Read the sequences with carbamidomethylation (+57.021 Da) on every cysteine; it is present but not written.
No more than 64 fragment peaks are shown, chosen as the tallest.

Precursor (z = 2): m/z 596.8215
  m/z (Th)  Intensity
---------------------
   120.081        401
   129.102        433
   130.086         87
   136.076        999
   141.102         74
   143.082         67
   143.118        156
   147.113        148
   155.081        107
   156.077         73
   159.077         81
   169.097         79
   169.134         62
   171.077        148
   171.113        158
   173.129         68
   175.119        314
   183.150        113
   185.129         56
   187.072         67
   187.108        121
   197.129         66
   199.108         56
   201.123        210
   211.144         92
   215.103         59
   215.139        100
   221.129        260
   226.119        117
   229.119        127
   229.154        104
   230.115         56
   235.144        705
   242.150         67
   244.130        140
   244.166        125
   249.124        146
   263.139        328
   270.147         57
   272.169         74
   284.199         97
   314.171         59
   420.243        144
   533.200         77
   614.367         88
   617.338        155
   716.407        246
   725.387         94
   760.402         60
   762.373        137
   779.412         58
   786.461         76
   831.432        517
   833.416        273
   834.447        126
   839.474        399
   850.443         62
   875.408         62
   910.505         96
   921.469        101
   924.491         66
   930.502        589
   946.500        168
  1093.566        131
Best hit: VYVDVNNLTR, probability 0.99
Molecular formula: C52H85N15O17; Calculated monoisotopic mass: 1191.6248 Da; Mass error: +3.1 ppm; Cleavages seen: 6 of 9; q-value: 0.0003; Observed mass: 1191.628 Da; Residues the ladder does not order: N6-T9
Annotated peaks:
mz,ion
136.076,imm. Y
175.119,y_1+
235.144,a_2+
263.139,b_2+
314.171,int. VDV
617.338,y_5+
716.407,y_6+
831.432,y_7+
930.502,y_8+
1093.566,y_9+

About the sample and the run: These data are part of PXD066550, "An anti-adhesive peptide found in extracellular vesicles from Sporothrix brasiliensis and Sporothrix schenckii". The sample was obtained from Sporothrix sp. EVs lyophilized, bead-lysed in 8 M urea, reduced (DTT), alkylated (iodoacetamide), trypsin-digested, stage-tip desalted; nanoLC C18 90-min gradient on Orbitrap Exploris 480, DDA with HCD. The proteins underwent trypsin digestion. The spectra come from Orbitrap Exploris 480, and fragmentation was by HCD.